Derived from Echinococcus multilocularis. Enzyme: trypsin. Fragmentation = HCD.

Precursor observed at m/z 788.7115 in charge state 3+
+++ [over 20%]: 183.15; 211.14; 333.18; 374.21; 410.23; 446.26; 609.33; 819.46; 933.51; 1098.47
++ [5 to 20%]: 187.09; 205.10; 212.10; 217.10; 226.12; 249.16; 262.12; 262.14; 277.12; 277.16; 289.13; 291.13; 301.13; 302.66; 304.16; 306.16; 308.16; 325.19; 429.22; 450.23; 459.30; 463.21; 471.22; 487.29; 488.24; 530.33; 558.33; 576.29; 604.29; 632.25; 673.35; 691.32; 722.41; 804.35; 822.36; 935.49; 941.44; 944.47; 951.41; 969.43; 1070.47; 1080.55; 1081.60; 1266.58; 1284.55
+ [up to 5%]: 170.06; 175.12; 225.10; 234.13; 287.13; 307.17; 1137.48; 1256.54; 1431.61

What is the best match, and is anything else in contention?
{"FGVYHSMFEWFNPLYLADK": "99%"}

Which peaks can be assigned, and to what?
y3 at 333.18, y4 at 446.26, y5 at 609.33, y6 at 722.41, y7 at 819.46, y7²⁺ at 410.23, y8 at 933.51, b2 at 205.10, b3 at 304.16, b5 at 604.29, b6 at 691.32, b7 at 822.36, b8 at 969.43, b9 at 1098.47, b10 at 1284.55, b11 at 1431.61, b2-H2O at 187.09, b7-H2O at 804.35, b8-H2O at 951.41, a5 at 576.29, a9 at 1070.47, internal-PL-CO at 183.15, internal-PL at 211.14, internal-NP at 212.10, internal-HS at 225.10, internal-LY-CO at 249.16, internal-FN at 262.12, internal-FE at 277.12, internal-LY at 277.16, internal-YH at 301.13, internal-NPL at 325.19, internal-PLY at 374.21, internal-PLYL at 487.29, internal-PLYLA at 558.33